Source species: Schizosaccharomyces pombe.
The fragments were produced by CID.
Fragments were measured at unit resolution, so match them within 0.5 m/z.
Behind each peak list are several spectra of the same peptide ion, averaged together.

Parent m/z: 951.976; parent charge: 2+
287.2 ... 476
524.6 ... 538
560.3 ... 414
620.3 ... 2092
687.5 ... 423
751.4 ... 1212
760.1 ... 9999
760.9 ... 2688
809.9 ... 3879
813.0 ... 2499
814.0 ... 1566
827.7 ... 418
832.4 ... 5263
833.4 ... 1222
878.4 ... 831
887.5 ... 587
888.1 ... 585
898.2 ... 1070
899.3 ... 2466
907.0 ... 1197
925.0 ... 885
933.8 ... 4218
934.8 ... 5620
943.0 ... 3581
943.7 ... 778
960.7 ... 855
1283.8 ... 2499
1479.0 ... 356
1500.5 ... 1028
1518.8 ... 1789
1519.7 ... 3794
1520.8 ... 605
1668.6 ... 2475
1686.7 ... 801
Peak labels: 620.3 [y6] | 832.4 [y8 +PD] | 960.7 [y9 +K] | 1518.8 [y14] | 760.1 [y14 2+] | 809.9 [y15 2+ +V] | 887.5 [y17 2+ +GV] | 1283.8 [b12] | 878.4 [y17-H2O 2+] | 943.0 [prec-H2O 2+] | 833.4 [y8 13C]
Proposed peptides:
1. EGVVPSNFIKPDTEGDAK - 90%
Calculated mass: 1901.9371 Da
Matched intensity: 47%
Bonds covered: 6 of 17
Protein: Actin cytoskeleton-regulatory complex protein sla1 (sla1, O13736)
Taxon: Schizosaccharomyces pombe
Stretches of unproven order: G2-V3, P5-I9, P11-D12, T13-K18